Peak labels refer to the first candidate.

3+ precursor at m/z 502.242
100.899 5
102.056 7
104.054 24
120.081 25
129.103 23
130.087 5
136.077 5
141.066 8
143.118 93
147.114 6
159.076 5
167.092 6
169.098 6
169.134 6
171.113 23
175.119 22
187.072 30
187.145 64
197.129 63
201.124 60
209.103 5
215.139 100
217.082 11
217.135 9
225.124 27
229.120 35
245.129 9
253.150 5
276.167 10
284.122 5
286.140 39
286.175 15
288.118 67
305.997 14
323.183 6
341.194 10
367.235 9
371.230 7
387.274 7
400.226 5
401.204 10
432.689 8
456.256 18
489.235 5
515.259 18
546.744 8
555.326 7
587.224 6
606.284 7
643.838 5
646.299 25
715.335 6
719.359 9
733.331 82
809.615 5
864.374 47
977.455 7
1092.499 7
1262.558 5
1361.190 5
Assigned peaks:
147.114,y1 +K
341.194,y2 +H[+57.0215]
515.259,y4 +SS
646.299,y5 +M
733.331,y6 +S
864.374,y7 +M
432.689,y7(2+)
977.455,y8 +L
489.235,y8(2+)
546.744,y9(2+) +D
129.103,y1-H2O
130.087,y1-NH3
323.183,y2-H2O
225.124,b2-H2O
102.056,a1
215.139,a2
286.140,internal GID
104.054,imm. M
Match: ELGIDLMSMSSH[+57.0215]K, 90%
PTMs: carbamidomethylation on H12 | Formula: C62H105N17O22S2 | Theoretical neutral mass: 1503.7062 Da | Explained intensity: 38% | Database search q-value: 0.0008 | Protein match: Cysteine desulfurase IscS (iscS2, Q18BE4) | Location: 193-205

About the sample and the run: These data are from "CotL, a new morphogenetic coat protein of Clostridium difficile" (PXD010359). Species of origin: Clostridioides difficile 630. Conditions of this sample: strain: 630; material: spores; extract: total spore proteins, urea 8 M. Protein cleavage by trypsin. The measurements used Q Exactive HF as the mass spectrometer and HCD for fragmentation.